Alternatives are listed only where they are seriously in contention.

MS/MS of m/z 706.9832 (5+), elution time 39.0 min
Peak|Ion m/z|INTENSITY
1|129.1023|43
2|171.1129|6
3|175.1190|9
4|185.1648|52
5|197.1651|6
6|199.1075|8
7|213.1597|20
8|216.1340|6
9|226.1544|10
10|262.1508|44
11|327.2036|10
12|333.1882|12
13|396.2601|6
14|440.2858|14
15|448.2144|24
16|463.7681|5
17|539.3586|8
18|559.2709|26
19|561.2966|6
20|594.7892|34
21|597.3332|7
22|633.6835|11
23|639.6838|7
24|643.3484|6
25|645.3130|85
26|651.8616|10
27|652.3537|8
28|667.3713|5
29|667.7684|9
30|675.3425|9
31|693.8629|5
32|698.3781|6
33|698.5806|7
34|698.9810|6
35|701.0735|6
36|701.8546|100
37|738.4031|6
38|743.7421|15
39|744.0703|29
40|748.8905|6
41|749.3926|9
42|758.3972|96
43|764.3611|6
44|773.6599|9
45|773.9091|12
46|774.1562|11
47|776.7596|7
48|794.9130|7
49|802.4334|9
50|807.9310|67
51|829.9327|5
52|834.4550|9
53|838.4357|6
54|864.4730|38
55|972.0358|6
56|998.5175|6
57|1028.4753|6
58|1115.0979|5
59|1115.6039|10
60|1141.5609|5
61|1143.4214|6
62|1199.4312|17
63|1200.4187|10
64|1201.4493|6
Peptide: TPKIVSGKDYNVTANSKLVIITAGARQQEGESR
Assignment confidence: firm
Mods: none
Molecular formula: C151H256N46O51
Precursor error: -1.6 ppm
Intensity explained: 74%
Bond coverage: 19 of 32
Taxon: Homo sapiens
Precursor neutral mass: 3529.880 Da
Fragment ions: 171.1129 -> a2, 175.1190 -> y1, 185.1648 -> internal IV-CO, 199.1075 -> b2, 213.1597 -> internal IV, 216.1340 -> internal SK, 226.1544 -> internal PK, 262.1508 -> y2, 327.2036 -> b3, 440.2858 -> b4, 448.2144 -> y4, 463.7681 -> b9(2+), 539.3586 -> b5, 559.2709 -> y10(2+), 594.7892 -> y11(2+), 639.6838 -> b18(3+), 643.3484 -> b12-NH3(2+), 645.3130 -> y12(2+), 651.8616 -> b12(2+), 693.8629 -> b13-NH3(2+), 701.8546 -> y13(2+), 743.7421 -> y21(3+), 744.0703 -> y21(3+) M+1, 749.3926 -> y14-H2O(2+), 758.3972 -> y14(2+), 776.7596 -> y22(3+), 794.9130 -> b15(2+), 807.9310 -> y15(2+), 838.4357 -> b16(2+), 864.4730 -> y16(2+), 972.0358 -> y18(2+), 1115.0979 -> y21(2+), 1115.6039 -> y21(2+) M+1

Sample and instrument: The biological source of the sample is Homo sapiens. The protein sample was treated with trypsin for digestion. The experiment used HCD for fragmentation.